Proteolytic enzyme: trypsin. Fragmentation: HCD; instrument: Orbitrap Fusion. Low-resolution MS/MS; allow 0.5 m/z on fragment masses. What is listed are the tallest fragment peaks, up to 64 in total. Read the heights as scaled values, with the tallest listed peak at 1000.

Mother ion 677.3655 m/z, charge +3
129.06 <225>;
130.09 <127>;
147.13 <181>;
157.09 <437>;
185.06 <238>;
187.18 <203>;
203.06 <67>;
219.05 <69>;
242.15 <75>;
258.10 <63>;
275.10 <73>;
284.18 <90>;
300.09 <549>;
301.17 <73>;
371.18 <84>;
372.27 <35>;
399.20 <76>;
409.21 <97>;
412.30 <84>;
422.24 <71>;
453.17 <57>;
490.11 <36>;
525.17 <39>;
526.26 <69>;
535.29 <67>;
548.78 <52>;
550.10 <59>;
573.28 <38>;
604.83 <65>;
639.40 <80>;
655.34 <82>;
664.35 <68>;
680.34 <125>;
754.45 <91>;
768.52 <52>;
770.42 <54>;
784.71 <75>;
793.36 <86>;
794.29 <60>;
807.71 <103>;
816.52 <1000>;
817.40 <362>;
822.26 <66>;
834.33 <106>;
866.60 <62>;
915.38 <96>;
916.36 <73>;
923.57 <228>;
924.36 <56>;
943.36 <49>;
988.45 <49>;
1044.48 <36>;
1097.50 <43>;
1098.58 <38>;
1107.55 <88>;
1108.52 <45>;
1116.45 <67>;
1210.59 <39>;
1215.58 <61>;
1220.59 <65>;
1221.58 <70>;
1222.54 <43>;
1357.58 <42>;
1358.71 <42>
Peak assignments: y1 147.13, y2 275.10, y3 422.24, y6 793.36, y9 1107.55, y10 1220.59, y14^2 816.52, b2 185.06, b3 300.09, b4 399.20, y1-18 129.06, y2-17 258.10, a2 157.09, a4 371.18, y16^2 or b9 923.57, y9 iso1 1108.52
Best match: AIDVPGEKLNSLEELFQK (confidence 99%)
Molecular formula: C91H148N22O30
Monoisotopic mass: 2029.0732 Da
Mass error: +0.7 ppm
Share of listed intensity explained: 49%
Cleavages seen: 9 of 17
Observed mass: 2029.075 Da